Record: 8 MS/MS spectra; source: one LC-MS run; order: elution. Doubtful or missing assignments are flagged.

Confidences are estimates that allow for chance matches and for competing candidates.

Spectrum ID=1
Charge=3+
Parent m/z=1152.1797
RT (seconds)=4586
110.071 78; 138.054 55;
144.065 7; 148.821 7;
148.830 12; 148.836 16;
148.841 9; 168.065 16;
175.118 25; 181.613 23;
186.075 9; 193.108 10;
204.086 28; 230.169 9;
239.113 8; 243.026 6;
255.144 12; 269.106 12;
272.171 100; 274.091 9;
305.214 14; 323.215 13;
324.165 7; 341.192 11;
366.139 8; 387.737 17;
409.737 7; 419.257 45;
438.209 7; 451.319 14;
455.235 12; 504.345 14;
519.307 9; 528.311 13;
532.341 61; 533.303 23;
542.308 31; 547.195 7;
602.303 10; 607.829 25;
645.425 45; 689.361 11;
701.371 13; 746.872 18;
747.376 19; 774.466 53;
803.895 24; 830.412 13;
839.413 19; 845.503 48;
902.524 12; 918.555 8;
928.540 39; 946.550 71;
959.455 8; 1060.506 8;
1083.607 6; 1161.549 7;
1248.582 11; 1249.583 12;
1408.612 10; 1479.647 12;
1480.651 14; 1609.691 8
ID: (+304.21)-NIIEATHMYDNAAEAC(+57.02)STTEEVFNS(+79.97)PR
Certainty: near certain
Annotated peaks:
| m/z | ion |
|---|---|
| 175.118 | y1 |
| 272.171 | y2 |
| 419.257 | b1 |
| 532.341 | b2 |
| 645.425 | b3 |
| 774.466 | b4 |
| 845.503 | b5 |
| 946.550 | b6 |
| 1083.607 | b7 |
| 542.308 | b7²⁺ |
| 607.829 | b8²⁺ |
| 689.361 | b9²⁺ |
| 746.872 | b10²⁺ |
| 803.895 | b11²⁺ |
| 839.413 | b12²⁺ |
| 255.144 | y2-NH3 |
| 341.192 | y3-H3PO4 |
| 455.235 | y4-H3PO4 |
| 602.303 | y5-H3PO4 |
| 701.371 | y6-H3PO4 |
| 830.412 | y7-H3PO4 |
| 959.455 | y8-H3PO4 |
| 1060.506 | y9-H3PO4 |
| 1161.549 | y10-H3PO4 |
| 1248.582 | y11-H3PO4 |
| 1408.612 | y12-H3PO4 |
| 1479.647 | y13-H3PO4 |
| 928.540 | b6-H2O |
| 533.303 | b7-H2O²⁺ |
| 504.345 | a2 |
| 918.555 | a6 |
| 239.113 | internal-TH |
| 269.106 | internal-HM |
| 547.195 | internal-HMYD |
| 110.071 | immonium H |
| 305.214 | tag ion |
| 747.376 | b10²⁺ isotope |
| 1249.583 | y11-H3PO4 isotope |
| 1480.651 | y13-H3PO4 isotope |

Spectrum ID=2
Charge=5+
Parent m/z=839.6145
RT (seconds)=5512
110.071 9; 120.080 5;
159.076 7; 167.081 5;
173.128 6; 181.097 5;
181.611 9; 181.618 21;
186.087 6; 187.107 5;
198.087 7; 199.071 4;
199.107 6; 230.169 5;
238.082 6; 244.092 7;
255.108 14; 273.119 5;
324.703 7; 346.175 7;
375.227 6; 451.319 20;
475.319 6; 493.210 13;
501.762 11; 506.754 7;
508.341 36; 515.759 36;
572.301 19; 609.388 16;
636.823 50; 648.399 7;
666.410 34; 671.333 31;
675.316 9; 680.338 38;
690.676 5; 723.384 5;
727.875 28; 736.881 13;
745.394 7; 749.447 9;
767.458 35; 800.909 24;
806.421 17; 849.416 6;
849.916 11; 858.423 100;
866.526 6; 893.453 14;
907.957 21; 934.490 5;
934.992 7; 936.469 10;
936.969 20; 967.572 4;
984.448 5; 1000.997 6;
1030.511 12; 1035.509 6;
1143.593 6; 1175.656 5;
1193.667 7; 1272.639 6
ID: (+304.21)-GISEDSHLESLQDVGQSAAPTFM(+15.99)IS(+79.97)PETVTGTGK(+304.21)
Certainty: very likely
Runners-up: (+304.21)-GISEDSHLESLQDVGQSAAPT(+79.97)FM(+15.99)ISPETVTGTGK(+304.21) - long shot; (+304.21)-GISEDSHLESLQDVGQS(+79.97)AAPTFM(+15.99)ISPETVTGTGK(+304.21) - long shot
Annotated peaks for the first candidate:
| m/z | ion |
|---|---|
| 451.319 | y1 |
| 508.341 | y2 |
| 609.388 | y3 |
| 666.410 | y4 |
| 767.458 | y5 |
| 866.526 | y6 |
| 967.572 | y7 |
| 1193.667 | y9 |
| 475.319 | b2 |
| 806.421 | b5 |
| 893.453 | b6 |
| 1030.511 | b7 |
| 515.759 | b7²⁺ |
| 1143.593 | b8 |
| 572.301 | b8²⁺ |
| 1272.639 | b9 |
| 636.823 | b9²⁺ |
| 680.338 | b10²⁺ |
| 736.881 | b11²⁺ |
| 800.909 | b12²⁺ |
| 858.423 | b13²⁺ |
| 907.957 | b14²⁺ |
| 936.469 | b15²⁺ |
| 648.399 | y4-H2O |
| 324.703 | y4-H2O²⁺ |
| 749.447 | y5-H2O |
| 375.227 | y5-H2O²⁺ |
| 1175.656 | y9-H2O |
| 934.490 | y15-H3PO4²⁺ |
| 506.754 | b7-H2O²⁺ |
| 671.333 | b10-H2O²⁺ |
| 727.875 | b11-H2O²⁺ |
| 849.416 | b13-H2O²⁺ |
| 849.916 | b13-NH3²⁺ |
| 1035.509 | b17-NH3²⁺ |
| 159.076 | internal-SA |
| 181.097 | internal-PT-H2O |
| 186.087 | internal-GQ |
| 199.107 | internal-PT |
| 244.092 | internal-QD |
| 255.108 | internal-GQS-H2O |
| 273.119 | internal-GQS |
| 346.175 | internal-PTF |
| 493.210 | internal-PTFM(+15.99) |
| 110.071 | immonium H |
| 120.080 | immonium F |
| 934.992 | y15-H3PO4²⁺ isotope |
| 936.969 | b15²⁺ isotope |

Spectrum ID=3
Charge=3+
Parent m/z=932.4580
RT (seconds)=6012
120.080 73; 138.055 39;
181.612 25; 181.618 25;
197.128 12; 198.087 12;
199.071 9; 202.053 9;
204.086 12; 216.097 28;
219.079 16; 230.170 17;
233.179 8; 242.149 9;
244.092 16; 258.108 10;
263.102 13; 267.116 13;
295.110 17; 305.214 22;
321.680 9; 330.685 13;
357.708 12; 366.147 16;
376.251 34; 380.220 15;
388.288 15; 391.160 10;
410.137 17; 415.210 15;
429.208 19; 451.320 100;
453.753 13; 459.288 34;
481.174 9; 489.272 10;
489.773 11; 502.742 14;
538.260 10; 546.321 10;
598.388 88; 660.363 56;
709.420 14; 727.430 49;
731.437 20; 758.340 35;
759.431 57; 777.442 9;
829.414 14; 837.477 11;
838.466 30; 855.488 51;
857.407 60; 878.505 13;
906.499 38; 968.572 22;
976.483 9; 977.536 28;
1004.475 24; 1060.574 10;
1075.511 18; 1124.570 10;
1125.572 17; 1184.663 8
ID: (+304.21)-AT(+79.97)SNVFAM(+15.99)FDQSQIQEFK(+304.21)
Certainty: likely
Runners-up: (+304.21)-ATS(+79.97)NVFAM(+15.99)FDQSQIQEFK(+304.21) - long shot
Annotated peaks for the first candidate:
| m/z | ion |
|---|---|
| 451.320 | y1 |
| 598.388 | y2 |
| 727.430 | y3 |
| 855.488 | y4 |
| 968.572 | y5 |
| 376.251 | b1 |
| 758.340 | b4 |
| 857.407 | b5 |
| 1004.475 | b6 |
| 1075.511 | b7 |
| 709.420 | y3-H2O |
| 837.477 | y4-H2O |
| 838.466 | y4-NH3 |
| 459.288 | b2-H3PO4 |
| 546.321 | b3-H3PO4 |
| 660.363 | b4-H3PO4 |
| 759.431 | b5-H3PO4 |
| 906.499 | b6-H3PO4 |
| 977.536 | b7-H3PO4 |
| 1124.570 | b8-H3PO4 |
| 829.414 | a5 |
| 976.483 | a6 |
| 198.087 | internal-QS-H2O |
| 216.097 | internal-QS |
| 219.079 | internal-AM(+15.99) |
| 242.149 | internal-QI |
| 244.092 | internal-DQ |
| 258.108 | internal-QE |
| 263.102 | internal-FD |
| 267.116 | internal-M(+15.99)F-CO |
| 295.110 | internal-M(+15.99)F |
| 366.147 | internal-FAM(+15.99) |
| 391.160 | internal-FDQ |
| 410.137 | internal-M(+15.99)FD |
| 481.174 | internal-AM(+15.99)FD |
| 120.080 | immonium F |
| 305.214 | tag ion |

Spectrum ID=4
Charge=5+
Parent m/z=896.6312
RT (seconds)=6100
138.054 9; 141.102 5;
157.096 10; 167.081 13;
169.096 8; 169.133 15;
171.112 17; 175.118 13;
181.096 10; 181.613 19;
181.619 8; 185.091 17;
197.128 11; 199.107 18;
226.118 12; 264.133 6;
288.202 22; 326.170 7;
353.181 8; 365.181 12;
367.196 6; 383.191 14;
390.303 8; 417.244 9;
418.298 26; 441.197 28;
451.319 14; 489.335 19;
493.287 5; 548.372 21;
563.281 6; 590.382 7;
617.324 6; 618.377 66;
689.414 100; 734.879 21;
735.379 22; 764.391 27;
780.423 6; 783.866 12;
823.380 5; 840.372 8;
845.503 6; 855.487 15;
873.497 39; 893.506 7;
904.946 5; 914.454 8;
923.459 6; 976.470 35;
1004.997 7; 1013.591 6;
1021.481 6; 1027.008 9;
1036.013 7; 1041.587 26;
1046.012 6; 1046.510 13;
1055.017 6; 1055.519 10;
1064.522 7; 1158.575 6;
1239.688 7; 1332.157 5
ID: (+304.21)-LAEAPSPAPTPSPTPVEDLGPQTSTS(+79.97)PGRLS(+79.97)PDFAEELR
Certainty: long shot
Runners-up: (+304.21)-LAEAPSPAPTPS(+79.97)PTPVEDLGPQTSTSPGRLS(+79.97)PDFAEELR - long shot; (+304.21)-LAEAPSPAPTPSPT(+79.97)PVEDLGPQTSTSPGRLS(+79.97)PDFAEELR - long shot
Annotated peaks for the first candidate:
| m/z | ion |
|---|---|
| 175.118 | y1 |
| 288.202 | y2 |
| 417.244 | y3 |
| 617.324 | y5 |
| 764.391 | y6 |
| 976.470 | y8 |
| 783.866 | y13²⁺ |
| 418.298 | b1 |
| 489.335 | b2 |
| 618.377 | b3 |
| 689.414 | b4 |
| 873.497 | b6 |
| 1041.587 | b8 |
| 1239.688 | b10 |
| 1158.575 | y10-H3PO4 |
| 734.879 | y13-H3PO4²⁺ |
| 855.487 | b6-H2O |
| 390.303 | a1 |
| 590.382 | a3 |
| 845.503 | a6 |
| 1013.591 | a8 |
| 141.102 | internal-AP-CO |
| 157.096 | internal-PS-CO |
| 167.081 | internal-PS-H2O |
| 169.096 | internal-AP |
| 169.133 | internal-PV-CO |
| 171.112 | internal-LG |
| 181.096 | internal-PT-H2O |
| 185.091 | internal-PS |
| 197.128 | internal-PV |
| 199.107 | internal-PT |
| 226.118 | internal-PQ |
| 326.170 | internal-PVE |
| 353.181 | internal-APSP |
| 367.196 | internal-PAPT |
| 383.191 | internal-PTPS |
| 441.197 | internal-PVED |
| 735.379 | y13-H3PO4²⁺ isotope |

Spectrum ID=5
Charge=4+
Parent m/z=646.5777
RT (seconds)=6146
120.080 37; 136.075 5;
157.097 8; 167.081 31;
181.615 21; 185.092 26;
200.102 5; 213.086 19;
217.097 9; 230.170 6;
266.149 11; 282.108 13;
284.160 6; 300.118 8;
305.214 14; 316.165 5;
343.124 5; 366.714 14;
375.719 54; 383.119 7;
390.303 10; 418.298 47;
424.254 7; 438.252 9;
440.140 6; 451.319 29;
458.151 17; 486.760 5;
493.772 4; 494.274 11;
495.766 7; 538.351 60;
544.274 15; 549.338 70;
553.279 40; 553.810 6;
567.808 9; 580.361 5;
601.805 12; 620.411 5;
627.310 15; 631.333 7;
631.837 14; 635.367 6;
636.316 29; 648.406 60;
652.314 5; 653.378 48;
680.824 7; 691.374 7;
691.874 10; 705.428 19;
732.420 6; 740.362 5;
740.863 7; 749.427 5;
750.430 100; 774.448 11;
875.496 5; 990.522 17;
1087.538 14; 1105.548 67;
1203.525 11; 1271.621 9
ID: (+304.21)-IMVGS(+79.97)TDDPSVFSLPDSK(+304.21)
Certainty: likely
Runners-up: (+304.21)-IMVGST(+79.97)DDPSVFSLPDSK(+304.21) - long shot
Annotated peaks for the first candidate:
| m/z | ion |
|---|---|
| 451.319 | y1 |
| 538.351 | y2 |
| 653.378 | y3 |
| 750.430 | y4 |
| 375.719 | y4²⁺ |
| 418.298 | b1 |
| 549.338 | b2 |
| 648.406 | b3 |
| 705.428 | b4 |
| 1203.525 | b8 |
| 635.367 | y3-H2O |
| 732.420 | y4-H2O |
| 366.714 | y4-H2O²⁺ |
| 774.448 | b5-H3PO4 |
| 875.496 | b6-H3PO4 |
| 990.522 | b7-H3PO4 |
| 1105.548 | b8-H3PO4 |
| 390.303 | a1 |
| 620.411 | a3 |
| 157.097 | internal-VG |
| 167.081 | internal-PS-H2O |
| 185.092 | internal-PS |
| 213.086 | internal-DP |
| 266.149 | internal-PSV-H2O |
| 282.108 | internal-DPS-H2O |
| 284.160 | internal-PSV |
| 300.118 | internal-DPS |
| 120.080 | immonium F |
| 305.214 | tag ion |

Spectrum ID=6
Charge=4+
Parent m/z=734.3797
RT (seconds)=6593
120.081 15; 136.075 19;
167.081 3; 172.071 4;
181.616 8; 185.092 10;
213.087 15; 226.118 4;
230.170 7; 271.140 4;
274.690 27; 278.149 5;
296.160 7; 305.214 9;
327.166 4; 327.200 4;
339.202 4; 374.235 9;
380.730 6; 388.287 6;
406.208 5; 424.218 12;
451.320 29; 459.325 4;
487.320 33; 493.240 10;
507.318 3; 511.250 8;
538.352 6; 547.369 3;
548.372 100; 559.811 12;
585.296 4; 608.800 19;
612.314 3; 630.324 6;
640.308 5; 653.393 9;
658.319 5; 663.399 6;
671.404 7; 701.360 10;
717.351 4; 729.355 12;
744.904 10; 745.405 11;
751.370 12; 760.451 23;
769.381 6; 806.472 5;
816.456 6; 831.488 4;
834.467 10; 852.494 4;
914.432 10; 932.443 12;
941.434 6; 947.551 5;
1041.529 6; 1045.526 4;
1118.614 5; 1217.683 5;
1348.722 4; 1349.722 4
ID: (+304.21)-S(+79.97)LPSYLNGVMPPTQSFAPDPK(+304.21)
Certainty: near certain
Annotated peaks:
| m/z | ion |
|---|---|
| 451.320 | y1 |
| 548.372 | y2 |
| 274.690 | y2²⁺ |
| 663.399 | y3 |
| 760.451 | y4 |
| 380.730 | y4²⁺ |
| 831.488 | y5 |
| 744.904 | y11²⁺ |
| 585.296 | b2 |
| 769.381 | b4 |
| 932.443 | b5 |
| 1045.526 | b6 |
| 487.320 | b2-H3PO4 |
| 671.404 | b4-H3PO4 |
| 751.370 | b4-H2O |
| 834.467 | b5-H3PO4 |
| 914.432 | b5-H2O |
| 947.551 | b6-H3PO4 |
| 1118.614 | b8-H3PO4 |
| 1217.683 | b9-H3PO4 |
| 1348.722 | b10-H3PO4 |
| 167.081 | internal-PS-H2O |
| 172.071 | internal-NG |
| 185.092 | internal-PS |
| 213.087 | internal-PD |
| 271.140 | internal-NGV |
| 278.149 | internal-PPT-H2O |
| 296.160 | internal-PPT |
| 327.166 | internal-PTQ |
| 424.218 | internal-PPTQ |
| 511.250 | internal-PPTQS |
| 658.319 | internal-PPTQSF |
| 120.081 | immonium F |
| 136.075 | immonium Y |
| 305.214 | tag ion |
| 745.405 | y11²⁺ isotope |
| 1349.722 | b10-H3PO4 isotope |

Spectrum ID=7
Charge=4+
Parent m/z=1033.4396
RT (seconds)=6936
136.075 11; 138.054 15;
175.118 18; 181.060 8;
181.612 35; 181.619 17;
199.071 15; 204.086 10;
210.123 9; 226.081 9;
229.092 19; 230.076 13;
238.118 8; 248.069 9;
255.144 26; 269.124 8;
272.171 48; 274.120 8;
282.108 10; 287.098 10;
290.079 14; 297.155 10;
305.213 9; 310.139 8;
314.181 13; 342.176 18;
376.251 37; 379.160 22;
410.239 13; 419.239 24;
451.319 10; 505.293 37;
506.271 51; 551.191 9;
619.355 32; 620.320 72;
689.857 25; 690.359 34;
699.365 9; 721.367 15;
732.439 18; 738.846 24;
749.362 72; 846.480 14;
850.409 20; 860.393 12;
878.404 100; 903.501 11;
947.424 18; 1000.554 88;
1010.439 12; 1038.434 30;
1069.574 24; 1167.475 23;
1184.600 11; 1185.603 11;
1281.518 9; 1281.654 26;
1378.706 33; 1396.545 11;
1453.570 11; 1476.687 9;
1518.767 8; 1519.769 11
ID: (+304.21)-AEDEEC(+57.02)ENDGVGGNLLC(+57.02)S(+79.97)YGTPPDS(+79.97)PGNLLSFPR
Certainty: toss-up
Runners-up: (+304.21)-AEDEEC(+57.02)ENDGVGGNLLC(+57.02)SYGT(+79.97)PPDS(+79.97)PGNLLSFPR - long shot; (+304.21)-AEDEEC(+57.02)ENDGVGGNLLC(+57.02)SY(+79.97)GTPPDS(+79.97)PGNLLSFPR - long shot
Annotated peaks for the first candidate:
| m/z | ion |
|---|---|
| 175.118 | y1 |
| 272.171 | y2 |
| 419.239 | y3 |
| 210.123 | y3²⁺ |
| 506.271 | y4 |
| 619.355 | y5 |
| 732.439 | y6 |
| 846.480 | y7 |
| 903.501 | y8 |
| 1000.554 | y9 |
| 1476.687 | y13 |
| 738.846 | y13²⁺ |
| 376.251 | b1 |
| 505.293 | b2 |
| 620.320 | b3 |
| 749.362 | b4 |
| 878.404 | b5 |
| 1038.434 | b6 |
| 1167.475 | b7 |
| 1281.518 | b8 |
| 1396.545 | b9 |
| 1453.570 | b10 |
| 255.144 | y2-NH3 |
| 1069.574 | y10-H3PO4 |
| 1184.600 | y11-H3PO4 |
| 1281.654 | y12-H3PO4 |
| 1378.706 | y13-H3PO4 |
| 689.857 | y13-H3PO4²⁺ |
| 860.393 | b5-H2O |
| 721.367 | a4 |
| 850.409 | a5 |
| 1010.439 | a6 |
| 229.092 | internal-GGN |
| 230.076 | internal-ND |
| 269.124 | internal-PGN |
| 274.120 | internal-LC(+57.02) |
| 287.098 | internal-NDG |
| 290.079 | internal-EC(+57.02) |
| 310.139 | internal-PPD |
| 342.176 | internal-GGNL |
| 136.075 | immonium Y |
| 305.213 | tag ion |
| 690.359 | y13-H3PO4²⁺ isotope |
| 1185.603 | y11-H3PO4 isotope |

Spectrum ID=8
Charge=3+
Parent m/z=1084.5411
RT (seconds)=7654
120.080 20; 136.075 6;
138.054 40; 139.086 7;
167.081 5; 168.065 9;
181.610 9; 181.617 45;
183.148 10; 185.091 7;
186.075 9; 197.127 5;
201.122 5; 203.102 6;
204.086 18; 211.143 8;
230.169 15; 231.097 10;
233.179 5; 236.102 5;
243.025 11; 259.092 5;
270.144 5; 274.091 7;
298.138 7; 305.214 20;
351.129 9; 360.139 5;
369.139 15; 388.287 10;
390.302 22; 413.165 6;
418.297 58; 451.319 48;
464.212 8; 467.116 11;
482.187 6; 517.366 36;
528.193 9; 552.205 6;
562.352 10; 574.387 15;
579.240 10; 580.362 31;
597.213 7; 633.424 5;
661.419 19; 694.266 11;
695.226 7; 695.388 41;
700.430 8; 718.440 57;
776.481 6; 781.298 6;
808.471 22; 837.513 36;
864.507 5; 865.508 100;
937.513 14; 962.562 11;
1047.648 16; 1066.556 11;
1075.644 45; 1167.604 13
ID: (+304.21)-LVGSGFPLPS(+79.97)SDLDDSLTEEIDEK(+304.21)
Certainty: long shot
Runners-up: (+304.21)-LVGSGFPLPSS(+79.97)DLDDSLTEEIDEK(+304.21) - long shot; (+304.21)-LVGSGFPLPSSDLDDS(+79.97)LTEEIDEK(+304.21) - long shot
Annotated peaks for the first candidate:
| m/z | ion |
|---|---|
| 451.319 | y1 |
| 580.362 | y2 |
| 695.388 | y3 |
| 808.471 | y4 |
| 937.513 | y5 |
| 1066.556 | y6 |
| 1167.604 | y7 |
| 418.297 | b1 |
| 517.366 | b2 |
| 574.387 | b3 |
| 661.419 | b4 |
| 718.440 | b5 |
| 865.508 | b6 |
| 962.562 | b7 |
| 1075.644 | b8 |
| 562.352 | y2-H2O |
| 700.430 | b5-H2O |
| 390.302 | a1 |
| 633.424 | a4 |
| 837.513 | a6 |
| 1047.648 | a8 |
| 183.148 | internal-PL-CO |
| 201.122 | internal-SL |
| 203.102 | internal-TE-CO |
| 211.143 | internal-PL |
| 231.097 | internal-TE |
| 259.092 | internal-EE |
| 360.139 | internal-TEE |
| 467.116 | internal-PS(+79.97)SD |
| 695.226 | internal-PS(+79.97)SDLD |
| 120.080 | immonium F |
| 305.214 | tag ion |

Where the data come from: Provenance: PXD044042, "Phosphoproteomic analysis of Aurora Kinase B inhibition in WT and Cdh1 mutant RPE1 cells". Organism(s): Homo sapiens. Urea lysis, reduction/alkylation, LysC/trypsin digestion, TMT16 labelling, pooling, Fe-NTA phosphopeptide enrichment, StageTip desalting; hrMS2 on Orbitrap Eclipse (flow-through fractionated by basic reverse phase for RTS-SPS-MS3). Cleaved with trypsin. Fragmentation: HCD; instrument: Orbitrap Eclipse.